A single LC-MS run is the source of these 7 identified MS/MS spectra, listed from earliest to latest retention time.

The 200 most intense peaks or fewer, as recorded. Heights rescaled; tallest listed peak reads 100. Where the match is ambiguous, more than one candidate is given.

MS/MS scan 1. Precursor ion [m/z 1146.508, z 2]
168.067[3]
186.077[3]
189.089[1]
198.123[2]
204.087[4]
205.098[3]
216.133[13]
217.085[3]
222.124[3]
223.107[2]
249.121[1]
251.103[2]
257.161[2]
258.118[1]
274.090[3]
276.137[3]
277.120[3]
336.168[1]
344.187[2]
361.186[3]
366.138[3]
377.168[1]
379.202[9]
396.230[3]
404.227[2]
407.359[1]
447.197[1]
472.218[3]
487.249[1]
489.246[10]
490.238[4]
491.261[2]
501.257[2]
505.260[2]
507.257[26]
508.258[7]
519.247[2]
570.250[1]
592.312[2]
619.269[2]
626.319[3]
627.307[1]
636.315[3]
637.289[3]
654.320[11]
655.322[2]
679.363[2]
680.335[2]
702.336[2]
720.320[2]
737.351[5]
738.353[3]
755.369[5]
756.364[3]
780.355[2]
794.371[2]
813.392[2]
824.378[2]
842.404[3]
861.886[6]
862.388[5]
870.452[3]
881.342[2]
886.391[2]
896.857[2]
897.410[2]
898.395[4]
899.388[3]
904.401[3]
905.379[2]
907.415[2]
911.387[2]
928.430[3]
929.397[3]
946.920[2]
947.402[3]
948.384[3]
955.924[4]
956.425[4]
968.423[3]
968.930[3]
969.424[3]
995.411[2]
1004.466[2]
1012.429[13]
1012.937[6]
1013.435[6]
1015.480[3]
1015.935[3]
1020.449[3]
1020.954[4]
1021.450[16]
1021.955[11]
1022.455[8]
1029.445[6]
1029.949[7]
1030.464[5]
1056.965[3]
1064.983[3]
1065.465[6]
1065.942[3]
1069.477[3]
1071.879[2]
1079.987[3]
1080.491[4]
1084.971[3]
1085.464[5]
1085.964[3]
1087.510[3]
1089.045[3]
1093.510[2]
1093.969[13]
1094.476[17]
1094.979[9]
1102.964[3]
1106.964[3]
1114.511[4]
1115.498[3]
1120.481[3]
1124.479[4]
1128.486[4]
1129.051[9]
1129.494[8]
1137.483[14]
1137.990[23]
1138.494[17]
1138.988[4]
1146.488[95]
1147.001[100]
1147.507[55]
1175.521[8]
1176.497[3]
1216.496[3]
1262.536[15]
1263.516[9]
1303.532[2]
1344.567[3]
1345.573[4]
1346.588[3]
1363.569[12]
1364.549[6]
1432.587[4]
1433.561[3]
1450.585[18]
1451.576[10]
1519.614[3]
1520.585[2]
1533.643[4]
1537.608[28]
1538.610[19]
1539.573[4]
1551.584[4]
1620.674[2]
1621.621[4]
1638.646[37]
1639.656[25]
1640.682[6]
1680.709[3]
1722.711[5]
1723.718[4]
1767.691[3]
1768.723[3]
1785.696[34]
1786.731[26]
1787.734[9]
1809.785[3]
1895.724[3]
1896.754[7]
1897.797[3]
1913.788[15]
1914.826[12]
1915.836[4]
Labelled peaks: 898.395 = y8+, 1012.429 = y9+, 1262.536 = y11+, 1363.569 = y12+, 1450.585 = y13+, 1537.608 = y14+, 1913.788 = y17+, 1021.450 = y18++, 1064.983 = y19++, 251.103 = b2+, 379.202 = b3+, 507.257 = b4+, 654.320 = b5+, 755.369 = b6+, 842.404 = b7+, 1030.464 = b9+, 861.886 = b15++, 1809.785 = b16+, 955.924 = b17++, 1029.445 = b18++, 1093.969 = b19++, 217.085 = y2-H2O+, 881.342 = y8-NH3+, 995.411 = y9-NH3+, 1345.573 = y12-H2O+, 1432.587 = y13-H2O+, 1433.561 = y13-NH3+, 1519.614 = y14-H2O+, 1520.585 = y14-NH3+, 1620.674 = y15-H2O+, 1621.621 = y15-NH3+, 1768.723 = y16-NH3+, 1896.754 = y17-NH3+, 948.384 = y17-H2O++, 361.186 = b3-H2O+, 489.246 = b4-H2O+, 490.238 = b4-NH3+, 636.315 = b5-H2O+, 637.289 = b5-NH3+, 737.351 = b6-H2O+, 824.378 = b7-H2O+, 946.920 = b17-H2O++, 947.402 = b17-NH3++, 1020.449 = b18-H2O++, 1084.971 = b19-H2O++, 223.107 = a2+, 1137.483 = prec-H2O++, 1137.990 = prec-NH3++, 198.123 = internal SK-H2O, 216.133 = internal SK, 249.121 = internal FT, 257.161 = internal KQ, 377.168 = internal TSST, 404.227 = internal KQF, 491.261 = internal SKQF, 508.258 = b4+ isotope, 655.322 = b5+ isotope, 738.353 = b6-H2O+ isotope, 862.388 = b15++ isotope, 956.425 = b17++ isotope, 1013.435 = y9+ isotope, 1020.954 = b18-H2O++ isotope, 1021.955 = y18++ isotope, 1022.455 = y18++ 2nd isotope, 1029.949 = b18++ isotope, 1085.464 = b19-H2O++ isotope, 1085.964 = b19-H2O++ 2nd isotope, 1094.476 = b19++ isotope, 1094.979 = b19++ 2nd isotope, 1138.494 = prec-NH3++ isotope, 1138.988 = prec-NH3++ 2nd isotope, 1346.588 = y12-H2O+ isotope, 1451.576 = y13+ isotope, 1538.610 = y14+ isotope
Possible sequences:
1. YSKQFTSSTSYNRGDSTFES: high
Residues whose order the peaks leave open: S10-Y11, R13-D15

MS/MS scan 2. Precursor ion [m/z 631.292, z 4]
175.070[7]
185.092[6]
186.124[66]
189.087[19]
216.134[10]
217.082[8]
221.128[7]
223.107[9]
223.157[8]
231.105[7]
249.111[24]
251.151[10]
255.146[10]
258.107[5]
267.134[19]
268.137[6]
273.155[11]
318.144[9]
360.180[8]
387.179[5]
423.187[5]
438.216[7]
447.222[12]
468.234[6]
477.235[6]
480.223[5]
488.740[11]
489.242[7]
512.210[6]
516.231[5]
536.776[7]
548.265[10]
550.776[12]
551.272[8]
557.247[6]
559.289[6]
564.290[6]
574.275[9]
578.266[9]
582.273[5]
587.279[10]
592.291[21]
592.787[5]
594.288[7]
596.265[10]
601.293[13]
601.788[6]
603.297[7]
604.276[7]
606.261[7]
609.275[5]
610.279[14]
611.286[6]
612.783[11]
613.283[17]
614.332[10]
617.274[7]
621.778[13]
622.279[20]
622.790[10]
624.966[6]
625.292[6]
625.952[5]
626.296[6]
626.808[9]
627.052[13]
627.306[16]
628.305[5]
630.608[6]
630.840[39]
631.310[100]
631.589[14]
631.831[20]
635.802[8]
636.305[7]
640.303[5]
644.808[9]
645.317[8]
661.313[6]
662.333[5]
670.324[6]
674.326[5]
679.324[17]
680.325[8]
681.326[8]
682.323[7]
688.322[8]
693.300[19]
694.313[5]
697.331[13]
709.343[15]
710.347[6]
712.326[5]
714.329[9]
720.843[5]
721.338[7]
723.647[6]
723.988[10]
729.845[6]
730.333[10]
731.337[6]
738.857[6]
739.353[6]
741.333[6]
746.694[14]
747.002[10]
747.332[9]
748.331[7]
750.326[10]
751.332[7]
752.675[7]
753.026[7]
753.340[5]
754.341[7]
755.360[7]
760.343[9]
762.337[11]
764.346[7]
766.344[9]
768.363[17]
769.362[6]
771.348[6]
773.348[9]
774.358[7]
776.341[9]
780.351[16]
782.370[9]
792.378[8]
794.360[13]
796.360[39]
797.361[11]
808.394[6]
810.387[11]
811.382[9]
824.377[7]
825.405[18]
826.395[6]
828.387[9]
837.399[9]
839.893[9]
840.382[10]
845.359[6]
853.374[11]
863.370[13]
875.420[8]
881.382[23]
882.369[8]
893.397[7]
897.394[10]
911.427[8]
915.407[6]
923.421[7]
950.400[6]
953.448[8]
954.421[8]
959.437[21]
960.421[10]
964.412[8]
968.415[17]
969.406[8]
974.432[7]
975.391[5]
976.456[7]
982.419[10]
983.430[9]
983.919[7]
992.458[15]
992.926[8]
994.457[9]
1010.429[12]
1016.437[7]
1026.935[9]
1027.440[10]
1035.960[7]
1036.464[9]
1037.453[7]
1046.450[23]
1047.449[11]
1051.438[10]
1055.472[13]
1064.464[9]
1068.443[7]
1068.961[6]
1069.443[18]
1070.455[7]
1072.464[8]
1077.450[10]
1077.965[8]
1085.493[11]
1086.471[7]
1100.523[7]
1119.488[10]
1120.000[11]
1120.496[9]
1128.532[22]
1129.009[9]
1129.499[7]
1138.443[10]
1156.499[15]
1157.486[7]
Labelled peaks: 267.134 = y2+, 796.360 = y7+, 959.437 = y8+, 480.223 = y8++, 1046.450 = y9+, 609.275 = y16+++, 186.124 = b2+, 273.155 = b3+, 447.222 = b5+, 610.279 = b6+, 825.405 = b8+, 477.235 = b9++, 1100.523 = b10+, 550.776 = b10++, 601.293 = b11++, 644.808 = b12++, 688.322 = b13++, 738.857 = b14++, 782.370 = b15++, 1128.532 = b21++, 752.675 = b21+++, 776.341 = y14-H2O++, 840.382 = y15-H2O++, 255.146 = b3-H2O+, 808.394 = b8-NH3+, 468.234 = b9-H2O++, 592.291 = b11-H2O++, 635.802 = b12-H2O++, 679.324 = b13-H2O++, 729.845 = b14-H2O++, 730.333 = b14-NH3++, 773.348 = b15-H2O++, 1119.488 = b21-H2O++, 423.187 = internal FTSS, 268.137 = y2+ isotope, 551.272 = b10++ isotope, 592.787 = b11-H2O++ isotope, 611.286 = b6+ isotope, 636.305 = b12-H2O++ isotope, 739.353 = b14++ isotope, 797.361 = y7+ isotope, 1047.449 = y9+ isotope
Possible sequences:
1. GKSSSYSKQFTSSTSYNRGDSTF: high
Residues whose order the peaks leave open: G1-K2, N17-S21, T22-F23

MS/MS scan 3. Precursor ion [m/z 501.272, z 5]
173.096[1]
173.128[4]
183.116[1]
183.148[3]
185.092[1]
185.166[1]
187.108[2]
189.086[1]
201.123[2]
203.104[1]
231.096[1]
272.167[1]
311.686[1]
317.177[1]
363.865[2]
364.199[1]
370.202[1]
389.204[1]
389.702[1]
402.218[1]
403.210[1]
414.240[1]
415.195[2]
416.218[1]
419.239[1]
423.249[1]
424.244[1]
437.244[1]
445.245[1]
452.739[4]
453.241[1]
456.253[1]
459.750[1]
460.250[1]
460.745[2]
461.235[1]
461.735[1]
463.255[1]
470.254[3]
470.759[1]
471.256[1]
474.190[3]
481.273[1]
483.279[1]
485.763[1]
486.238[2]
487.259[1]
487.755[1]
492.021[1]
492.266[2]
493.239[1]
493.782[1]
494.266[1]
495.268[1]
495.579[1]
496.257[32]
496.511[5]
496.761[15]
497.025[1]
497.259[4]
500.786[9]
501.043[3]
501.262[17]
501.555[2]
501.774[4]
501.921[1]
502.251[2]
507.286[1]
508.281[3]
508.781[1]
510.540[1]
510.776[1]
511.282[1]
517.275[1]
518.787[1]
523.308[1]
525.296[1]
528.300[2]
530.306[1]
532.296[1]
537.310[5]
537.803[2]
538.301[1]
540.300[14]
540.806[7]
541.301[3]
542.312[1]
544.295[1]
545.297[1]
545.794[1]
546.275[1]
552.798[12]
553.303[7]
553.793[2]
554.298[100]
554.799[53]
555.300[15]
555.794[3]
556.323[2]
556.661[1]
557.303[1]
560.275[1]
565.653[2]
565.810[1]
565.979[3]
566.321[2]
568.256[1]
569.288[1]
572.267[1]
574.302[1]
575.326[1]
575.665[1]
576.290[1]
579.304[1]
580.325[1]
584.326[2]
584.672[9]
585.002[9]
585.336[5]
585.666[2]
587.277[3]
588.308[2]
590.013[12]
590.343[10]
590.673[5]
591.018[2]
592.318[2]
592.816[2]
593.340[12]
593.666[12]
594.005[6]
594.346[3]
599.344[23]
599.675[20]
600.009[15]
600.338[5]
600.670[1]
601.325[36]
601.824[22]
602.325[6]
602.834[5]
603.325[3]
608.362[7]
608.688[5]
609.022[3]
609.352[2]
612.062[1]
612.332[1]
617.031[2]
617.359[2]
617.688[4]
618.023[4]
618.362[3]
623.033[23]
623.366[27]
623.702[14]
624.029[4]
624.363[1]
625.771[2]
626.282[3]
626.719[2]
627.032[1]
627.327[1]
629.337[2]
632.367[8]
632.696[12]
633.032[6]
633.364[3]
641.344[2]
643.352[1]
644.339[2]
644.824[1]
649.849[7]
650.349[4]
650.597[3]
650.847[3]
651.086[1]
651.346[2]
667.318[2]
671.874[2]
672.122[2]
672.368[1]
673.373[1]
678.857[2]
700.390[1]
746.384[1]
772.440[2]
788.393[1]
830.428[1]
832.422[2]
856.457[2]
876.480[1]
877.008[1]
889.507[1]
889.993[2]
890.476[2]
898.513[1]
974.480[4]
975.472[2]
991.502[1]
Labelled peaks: 187.108 = y2+, 414.240 = y4+, 452.739 = y9++, 991.502 = y10+, 496.257 = y10++, 552.798 = y11++, 601.325 = y12++, 649.849 = y13++, 415.195 = b3+, 486.238 = b4+, 470.254 = b8++, 518.787 = b9++, 554.298 = b10++, 402.218 = b11+++, 830.428 = y8-NH3+, 974.480 = y10-NH3+, 487.259 = y10-H2O++, 544.295 = y11-NH3++, 592.318 = y12-H2O++, 641.344 = y13-NH3++, 545.297 = b10-H2O++, 545.794 = b10-NH3++, 876.480 = b18-H2O++, 173.128 = internal SL-CO, 185.092 = internal PS, 201.123 = internal SL, 453.241 = y9++ isotope, 470.759 = b8++ isotope, 471.256 = b8++ 2nd isotope, 496.761 = y10++ isotope, 497.259 = y10++ 2nd isotope, 553.303 = y11++ isotope, 554.799 = b10++ isotope, 555.300 = b10++ 2nd isotope, 592.816 = y12-H2O++ isotope, 601.824 = y12++ isotope, 602.325 = y12++ 2nd isotope, 650.349 = y13++ isotope, 650.847 = y13++ 2nd isotope, 651.346 = y13++ 3rd isotope
Possible sequences:
1. REEAPSLRPAPPPISGGGYRARPA: high
Residues whose order the peaks leave open: R1-E3, P5-R8, G16-R20, A21-R22, P23-A24

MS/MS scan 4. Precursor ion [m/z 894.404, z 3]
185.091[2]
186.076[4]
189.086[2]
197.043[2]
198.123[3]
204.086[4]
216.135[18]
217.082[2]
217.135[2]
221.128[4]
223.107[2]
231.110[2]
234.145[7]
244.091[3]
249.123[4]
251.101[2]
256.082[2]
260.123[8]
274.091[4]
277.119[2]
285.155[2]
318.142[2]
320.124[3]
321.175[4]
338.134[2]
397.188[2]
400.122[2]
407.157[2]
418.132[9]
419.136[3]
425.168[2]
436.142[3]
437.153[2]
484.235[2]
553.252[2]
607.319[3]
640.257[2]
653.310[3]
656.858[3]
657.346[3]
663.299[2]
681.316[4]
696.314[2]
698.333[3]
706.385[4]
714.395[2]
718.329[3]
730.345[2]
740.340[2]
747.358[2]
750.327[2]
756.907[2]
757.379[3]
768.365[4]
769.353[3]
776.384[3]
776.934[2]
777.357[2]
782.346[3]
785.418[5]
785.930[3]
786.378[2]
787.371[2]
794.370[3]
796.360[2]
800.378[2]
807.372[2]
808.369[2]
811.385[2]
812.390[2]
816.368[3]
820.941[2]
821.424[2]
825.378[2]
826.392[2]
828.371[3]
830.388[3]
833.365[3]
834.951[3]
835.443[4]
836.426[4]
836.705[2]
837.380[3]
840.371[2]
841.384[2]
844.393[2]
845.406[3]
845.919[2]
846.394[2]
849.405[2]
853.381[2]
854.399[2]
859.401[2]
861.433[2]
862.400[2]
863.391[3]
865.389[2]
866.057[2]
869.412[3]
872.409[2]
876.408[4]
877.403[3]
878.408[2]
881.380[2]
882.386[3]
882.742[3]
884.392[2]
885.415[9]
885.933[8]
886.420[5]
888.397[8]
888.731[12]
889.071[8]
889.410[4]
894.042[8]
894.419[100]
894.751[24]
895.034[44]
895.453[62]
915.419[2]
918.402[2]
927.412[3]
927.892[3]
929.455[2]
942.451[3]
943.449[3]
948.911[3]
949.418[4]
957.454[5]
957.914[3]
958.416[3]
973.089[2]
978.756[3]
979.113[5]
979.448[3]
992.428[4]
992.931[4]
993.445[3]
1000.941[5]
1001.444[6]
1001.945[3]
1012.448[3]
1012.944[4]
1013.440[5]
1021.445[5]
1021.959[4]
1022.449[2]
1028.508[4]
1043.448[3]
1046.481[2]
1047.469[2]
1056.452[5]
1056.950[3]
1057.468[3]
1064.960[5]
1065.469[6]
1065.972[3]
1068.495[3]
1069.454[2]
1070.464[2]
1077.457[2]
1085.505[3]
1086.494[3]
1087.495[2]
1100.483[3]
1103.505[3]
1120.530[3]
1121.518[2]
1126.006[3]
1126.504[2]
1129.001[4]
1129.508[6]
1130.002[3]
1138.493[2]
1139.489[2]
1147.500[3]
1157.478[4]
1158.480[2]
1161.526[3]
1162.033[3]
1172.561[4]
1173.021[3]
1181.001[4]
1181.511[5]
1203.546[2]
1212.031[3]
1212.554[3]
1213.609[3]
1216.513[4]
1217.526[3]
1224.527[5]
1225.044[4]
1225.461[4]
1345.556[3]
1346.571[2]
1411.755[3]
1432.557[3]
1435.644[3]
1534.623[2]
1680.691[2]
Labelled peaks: 234.145 = y2+, 321.175 = y3+, 698.333 = y6+, 833.365 = y15++, 927.412 = y17++, 1000.941 = y18++, 1064.960 = y19++, 1129.001 = y20++, 1172.561 = y21++, 865.389 = y23+++, 338.134 = b3+, 425.168 = b4+, 553.252 = b5+, 681.316 = b6+, 828.371 = b7+, 1103.505 = b10+, 948.911 = b17++, 992.428 = b18++, 1181.001 = b21++, 1224.527 = b22++, 216.135 = y2-H2O+, 882.386 = y8-H2O+, 918.402 = y17-H2O++, 1056.452 = y19-NH3++, 1120.530 = y20-NH3++, 320.124 = b3-H2O+, 407.157 = b4-H2O+, 663.299 = b6-H2O+, 1085.505 = b10-H2O+, 1086.494 = b10-NH3+, 888.397 = prec-H2O+++, 888.731 = prec-H2O+++ isotope, 889.071 = prec-H2O+++ 2nd isotope, 889.410 = prec-H2O+++ 3rd isotope, 949.418 = b17++ isotope, 992.931 = b18++ isotope, 1001.444 = y18++ isotope, 1001.945 = y18++ 2nd isotope, 1056.950 = y19-NH3++ isotope, 1065.469 = y19++ isotope, 1065.972 = y19++ 2nd isotope, 1087.495 = b10-NH3+ isotope, 1129.508 = y20++ isotope, 1130.002 = y20++ 2nd isotope, 1181.511 = b21++ isotope
Possible sequences:
1. SSYSKQFTSSTSYNRGDSTFESKS: fairly high
Residues whose order the peaks leave open: S2-Y3, T8-S9, T11-D17, T19-E21, K23-S24

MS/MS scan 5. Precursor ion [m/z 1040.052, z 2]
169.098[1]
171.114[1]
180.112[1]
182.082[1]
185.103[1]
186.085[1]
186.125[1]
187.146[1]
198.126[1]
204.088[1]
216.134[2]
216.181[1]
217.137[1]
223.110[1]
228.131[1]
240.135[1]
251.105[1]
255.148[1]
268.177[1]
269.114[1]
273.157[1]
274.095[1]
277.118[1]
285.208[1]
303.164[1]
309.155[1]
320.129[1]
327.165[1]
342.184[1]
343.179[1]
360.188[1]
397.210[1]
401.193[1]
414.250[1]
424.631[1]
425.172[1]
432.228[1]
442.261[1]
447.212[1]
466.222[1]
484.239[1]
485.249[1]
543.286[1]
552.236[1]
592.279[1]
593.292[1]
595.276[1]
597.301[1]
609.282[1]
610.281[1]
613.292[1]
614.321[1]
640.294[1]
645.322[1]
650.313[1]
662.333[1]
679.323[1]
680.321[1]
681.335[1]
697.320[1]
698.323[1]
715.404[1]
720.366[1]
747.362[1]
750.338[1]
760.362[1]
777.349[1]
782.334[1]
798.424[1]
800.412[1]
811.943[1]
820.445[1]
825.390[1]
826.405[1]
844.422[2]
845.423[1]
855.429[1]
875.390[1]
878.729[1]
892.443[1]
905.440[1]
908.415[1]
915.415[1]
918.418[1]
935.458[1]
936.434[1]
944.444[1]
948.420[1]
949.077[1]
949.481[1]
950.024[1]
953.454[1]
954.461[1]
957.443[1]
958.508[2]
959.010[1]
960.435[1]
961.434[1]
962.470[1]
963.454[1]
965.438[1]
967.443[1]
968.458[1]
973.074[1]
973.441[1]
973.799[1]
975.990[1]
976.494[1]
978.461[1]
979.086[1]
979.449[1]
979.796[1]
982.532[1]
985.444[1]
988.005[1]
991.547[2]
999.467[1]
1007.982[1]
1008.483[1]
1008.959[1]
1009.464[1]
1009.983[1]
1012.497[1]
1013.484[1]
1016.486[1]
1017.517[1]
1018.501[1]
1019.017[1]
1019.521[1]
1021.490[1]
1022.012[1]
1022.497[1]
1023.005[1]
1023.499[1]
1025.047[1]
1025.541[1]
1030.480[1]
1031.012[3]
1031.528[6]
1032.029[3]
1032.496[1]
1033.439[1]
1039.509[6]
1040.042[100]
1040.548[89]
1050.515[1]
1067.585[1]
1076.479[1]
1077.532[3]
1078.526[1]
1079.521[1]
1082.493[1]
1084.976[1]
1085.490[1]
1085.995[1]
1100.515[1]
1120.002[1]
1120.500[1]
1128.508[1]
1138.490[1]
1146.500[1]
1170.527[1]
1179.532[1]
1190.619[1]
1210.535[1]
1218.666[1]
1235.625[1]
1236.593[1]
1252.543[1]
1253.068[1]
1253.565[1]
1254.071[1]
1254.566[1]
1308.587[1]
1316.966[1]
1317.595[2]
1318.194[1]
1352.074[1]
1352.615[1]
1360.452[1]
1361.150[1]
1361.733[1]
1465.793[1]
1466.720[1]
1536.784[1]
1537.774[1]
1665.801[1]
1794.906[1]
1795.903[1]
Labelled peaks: 182.082 = y1+, 650.313 = y7+, 747.362 = y8+, 844.422 = y9+, 1012.497 = y11+, 1465.793 = y15+, 1536.784 = y16+, 1794.906 = y18+, 975.990 = y19++, 285.208 = b2+, 414.250 = b3+, 543.286 = b4+, 614.321 = b5+, 798.424 = b7+, 1067.585 = b9+, 715.404 = b13++, 826.405 = y9-H2O+, 268.177 = b2-NH3+, 597.301 = b5-NH3+, 1218.666 = b11-NH3+, 811.943 = b15-NH3++, 1031.528 = prec-NH3++, 845.423 = y9+ isotope, 976.494 = y19++ isotope, 1032.029 = prec-NH3++ isotope, 1795.903 = y18+ isotope
Possible sequences:
1. KREEAPSLRPAPPPISGGGY: fairly high
Residues whose order the peaks leave open: P6-S7, L8-R9, P10-A11, P14-G19

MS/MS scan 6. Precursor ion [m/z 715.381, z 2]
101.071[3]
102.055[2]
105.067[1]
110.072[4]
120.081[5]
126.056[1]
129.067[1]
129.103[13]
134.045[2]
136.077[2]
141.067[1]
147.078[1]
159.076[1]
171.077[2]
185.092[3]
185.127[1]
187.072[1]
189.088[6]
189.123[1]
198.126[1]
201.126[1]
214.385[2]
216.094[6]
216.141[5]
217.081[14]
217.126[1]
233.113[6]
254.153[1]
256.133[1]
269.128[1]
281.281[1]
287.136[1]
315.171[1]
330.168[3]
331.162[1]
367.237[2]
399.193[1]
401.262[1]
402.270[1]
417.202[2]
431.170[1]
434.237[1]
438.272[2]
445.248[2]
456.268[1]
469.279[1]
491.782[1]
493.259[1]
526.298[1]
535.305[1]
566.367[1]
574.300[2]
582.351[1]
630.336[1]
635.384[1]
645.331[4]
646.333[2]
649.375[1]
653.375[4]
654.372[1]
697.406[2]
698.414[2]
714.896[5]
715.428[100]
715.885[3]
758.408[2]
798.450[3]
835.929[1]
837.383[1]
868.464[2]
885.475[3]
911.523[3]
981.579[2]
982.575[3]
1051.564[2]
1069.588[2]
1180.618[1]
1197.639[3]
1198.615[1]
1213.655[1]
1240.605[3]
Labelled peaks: 134.045 = y1+, 233.113 = y2+, 885.475 = y9+, 1213.655 = y12+, 217.081 = b2+, 330.168 = b3+, 417.202 = b4+, 798.450 = b8+, 911.523 = b9+, 456.268 = b9++, 982.575 = b10+, 491.782 = b10++, 1069.588 = b11+, 535.305 = b11++, 1197.639 = b12+, 431.170 = y4-NH3+, 399.193 = b4-H2O+, 1051.564 = b11-H2O+, 526.298 = b11-H2O++, 1180.618 = b12-NH3+, 189.088 = a2+, 254.153 = internal PGV, 269.128 = internal ASQ-H2O, 287.136 = internal ASQ, 367.237 = internal PGVL, 438.272 = internal PGVLA, 101.071 = imm(Q), 102.055 = imm(E)
Possible sequences:
1. SELSKPGVLASQVD: high
Residues whose order the peaks leave open: S1-E2, P6-V8

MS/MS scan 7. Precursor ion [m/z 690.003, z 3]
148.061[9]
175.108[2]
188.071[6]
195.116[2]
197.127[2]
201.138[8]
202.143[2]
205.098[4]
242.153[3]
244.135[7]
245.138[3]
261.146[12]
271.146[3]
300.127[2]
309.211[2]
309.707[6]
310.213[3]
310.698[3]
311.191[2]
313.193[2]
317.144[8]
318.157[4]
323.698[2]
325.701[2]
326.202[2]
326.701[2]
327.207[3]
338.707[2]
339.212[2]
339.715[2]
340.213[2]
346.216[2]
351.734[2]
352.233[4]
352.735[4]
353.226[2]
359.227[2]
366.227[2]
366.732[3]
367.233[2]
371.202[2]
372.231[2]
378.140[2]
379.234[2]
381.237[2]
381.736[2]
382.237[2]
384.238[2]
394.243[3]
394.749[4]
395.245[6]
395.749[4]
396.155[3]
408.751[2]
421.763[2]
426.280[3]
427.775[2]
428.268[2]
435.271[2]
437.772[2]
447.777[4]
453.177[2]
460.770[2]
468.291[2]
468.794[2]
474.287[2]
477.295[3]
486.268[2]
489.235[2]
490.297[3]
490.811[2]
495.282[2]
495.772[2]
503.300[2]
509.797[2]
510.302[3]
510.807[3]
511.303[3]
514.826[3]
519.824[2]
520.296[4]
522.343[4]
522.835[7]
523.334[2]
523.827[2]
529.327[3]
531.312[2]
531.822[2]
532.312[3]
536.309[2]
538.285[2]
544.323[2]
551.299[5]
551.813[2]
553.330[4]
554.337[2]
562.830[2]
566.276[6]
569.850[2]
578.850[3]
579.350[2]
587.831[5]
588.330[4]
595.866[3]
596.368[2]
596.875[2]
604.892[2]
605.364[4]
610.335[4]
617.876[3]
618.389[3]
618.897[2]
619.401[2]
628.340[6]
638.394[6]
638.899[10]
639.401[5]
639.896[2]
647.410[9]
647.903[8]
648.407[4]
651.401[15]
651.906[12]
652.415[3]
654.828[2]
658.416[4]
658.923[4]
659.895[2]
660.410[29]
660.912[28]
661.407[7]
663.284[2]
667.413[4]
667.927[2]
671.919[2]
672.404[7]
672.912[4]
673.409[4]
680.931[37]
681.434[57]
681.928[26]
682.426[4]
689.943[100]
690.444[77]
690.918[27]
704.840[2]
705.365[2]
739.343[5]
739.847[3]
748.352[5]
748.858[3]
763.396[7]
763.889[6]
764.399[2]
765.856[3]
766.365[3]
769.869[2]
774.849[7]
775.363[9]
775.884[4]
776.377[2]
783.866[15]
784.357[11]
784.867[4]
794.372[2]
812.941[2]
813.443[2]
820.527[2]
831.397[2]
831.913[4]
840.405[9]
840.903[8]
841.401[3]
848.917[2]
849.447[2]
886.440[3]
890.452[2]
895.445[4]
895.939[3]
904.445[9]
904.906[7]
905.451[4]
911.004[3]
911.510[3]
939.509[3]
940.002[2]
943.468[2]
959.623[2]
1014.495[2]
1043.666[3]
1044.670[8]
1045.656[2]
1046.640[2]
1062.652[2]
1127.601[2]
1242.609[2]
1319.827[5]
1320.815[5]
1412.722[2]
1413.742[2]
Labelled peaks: 148.061 = y1+, 261.146 = y2+, 396.155 = b3+, 453.177 = b4+, 794.372 = b7+, 704.840 = b14++, 748.352 = b15++, 783.866 = b16++, 840.405 = b17++, 904.445 = b18++, 371.202 = y3-H2O+, 378.140 = b3-H2O+, 663.284 = b6-H2O+, 739.343 = b15-H2O++, 774.849 = b16-H2O++, 775.363 = b16-NH3++, 831.397 = b17-H2O++, 895.445 = b18-H2O++, 739.847 = b15-H2O++ isotope, 748.858 = b15++ isotope, 840.903 = b17++ isotope, 841.401 = b17++ 2nd isotope, 895.939 = b18-H2O++ isotope
Possible sequences:
1. EEHGIDLAGSDRGASALQLE: fairly high
Residues whose order the peaks leave open: E1-H3, I5-L7, A8-A14

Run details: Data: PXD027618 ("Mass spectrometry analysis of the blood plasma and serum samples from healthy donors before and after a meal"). Sample organism: Homo sapiens. Healthy donors gave serum before a meal and 3, 5, 7 and 9 h after a meal to follow how microbiota-derived (non-human) peptides in the bloodstream change over time after food intake. Serum peptidomes were searched against a combined human and human-microbiota protein database. Experimental condition: material: blood serum; clinical group: healthy; extract: endogenous peptides (below 10 kDa ultrafiltrate, C18 desalted). The peptides were not produced by a protease digestion step. Measured on Q Exactive HF.